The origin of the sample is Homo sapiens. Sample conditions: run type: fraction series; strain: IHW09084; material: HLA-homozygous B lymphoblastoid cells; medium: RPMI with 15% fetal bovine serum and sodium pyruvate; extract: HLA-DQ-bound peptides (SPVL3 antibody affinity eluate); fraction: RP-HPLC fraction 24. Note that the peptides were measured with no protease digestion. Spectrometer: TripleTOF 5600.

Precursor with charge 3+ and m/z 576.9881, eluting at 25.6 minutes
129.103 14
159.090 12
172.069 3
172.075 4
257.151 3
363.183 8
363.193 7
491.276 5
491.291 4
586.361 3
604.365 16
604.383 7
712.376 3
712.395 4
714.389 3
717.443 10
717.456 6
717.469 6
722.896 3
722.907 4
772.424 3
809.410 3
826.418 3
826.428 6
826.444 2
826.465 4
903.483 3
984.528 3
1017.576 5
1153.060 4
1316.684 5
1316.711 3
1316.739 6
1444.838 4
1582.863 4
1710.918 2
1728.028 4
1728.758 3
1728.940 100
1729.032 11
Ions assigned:
m/z 604.365: y(5)
m/z 129.103: y(1)-H2O
m/z 159.090: imm(W)
m/z 363.183: y(3)
m/z 717.456: y(6)
m/z 491.276: y(4)
m/z 1017.576: y(8)
m/z 1582.863: b(14)
m/z 722.907: y(12)^2+
m/z 712.395: b(7)
m/z 1444.838: y(12)
m/z 586.361: y(5)-H2O
m/z 1316.711: y(11)
m/z 714.389: y(12)-NH3^2+
m/z 172.069: b(2)
m/z 809.410: b(8)-NH3
m/z 826.444: b(8)
Call: GNLKGLENWLLKSEK (prob. 90%)
Chemical formula: C78H129N21O23
Calculated monoisotopic mass: 1727.9570 Da
Precursor mass error: -8.4 ppm
Cleavages seen: 10 of 14
Protein's organism: Homo sapiens
Precursor neutral mass: 1727.942 Da
Order not shown by the fragments: G1-N2, G5-E7, S13-E14